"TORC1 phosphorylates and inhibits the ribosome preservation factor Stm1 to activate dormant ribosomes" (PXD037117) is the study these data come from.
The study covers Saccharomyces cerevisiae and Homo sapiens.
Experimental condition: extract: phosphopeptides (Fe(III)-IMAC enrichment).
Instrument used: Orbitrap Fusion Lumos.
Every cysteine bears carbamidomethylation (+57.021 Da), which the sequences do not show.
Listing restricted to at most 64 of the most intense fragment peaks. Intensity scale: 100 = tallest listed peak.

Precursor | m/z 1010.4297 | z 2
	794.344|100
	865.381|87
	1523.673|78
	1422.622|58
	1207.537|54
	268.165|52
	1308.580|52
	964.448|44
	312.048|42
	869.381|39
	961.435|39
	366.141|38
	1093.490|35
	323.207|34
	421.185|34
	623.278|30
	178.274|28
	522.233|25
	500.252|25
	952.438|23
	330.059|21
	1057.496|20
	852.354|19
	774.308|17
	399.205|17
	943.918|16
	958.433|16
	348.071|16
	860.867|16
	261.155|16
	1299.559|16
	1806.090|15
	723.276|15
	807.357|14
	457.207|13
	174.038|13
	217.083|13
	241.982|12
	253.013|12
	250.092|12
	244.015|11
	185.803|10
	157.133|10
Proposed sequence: AIT(ph)MTNTNEVAGNTTCNK - 99%
Modifications: phosphorylation on T3
Elemental formula: C76H131N24O34PS2
Monoisotopic mass: 2018.8439 Da
Error: +0.5 ppm
Explained intensity: 69%
Bond coverage: 13 of 17
Order not shown by the fragments: A1-T3, G12-N13, N17-K18
Assignments:
	794.344|100 "y7"
	865.381|87 "y8"
	1523.673|78 "y14"
	1422.622|58 "y13"
	1207.537|54 "y11"
	268.165|52 "b3-H3PO4"
	1308.580|52 "y12"
	964.448|44 "y9"
	312.048|42 "unassigned"
	869.381|39 "y16-H3PO4 2+"
	961.435|39 "precursor-H3PO4 2+"
	366.141|38 "b3"
	1093.490|35 "y10"
	323.207|34 "unassigned"
	421.185|34 "y3"
	623.278|30 "y5"
	178.274|28 "unassigned"
	522.233|25 "y4"
	500.252|25 "b5-H3PO4"
	952.438|23 "unassigned"
	330.059|21 "unassigned"
	1057.496|20 "b10-H3PO4"
	852.354|19 "unassigned"
	774.308|17 "unassigned"
	399.205|17 "b4-H3PO4"
	943.918|16 "unassigned"
	958.433|16 "b9-H3PO4"
	348.071|16 "unassigned"
	860.867|16 "unassigned"
	261.155|16 "y2"
	1299.559|16 "unassigned"
	1806.090|15 "unassigned"
	723.276|15 "unassigned"
	807.357|14 "unassigned"
	457.207|13 "unassigned"
	174.038|13 "unassigned"
	217.083|13 "unassigned"
	241.982|12 "unassigned"
	253.013|12 "unassigned"
	250.092|12 "unassigned"
	244.015|11 "unassigned"
	185.803|10 "unassigned"
	157.133|10 "a2"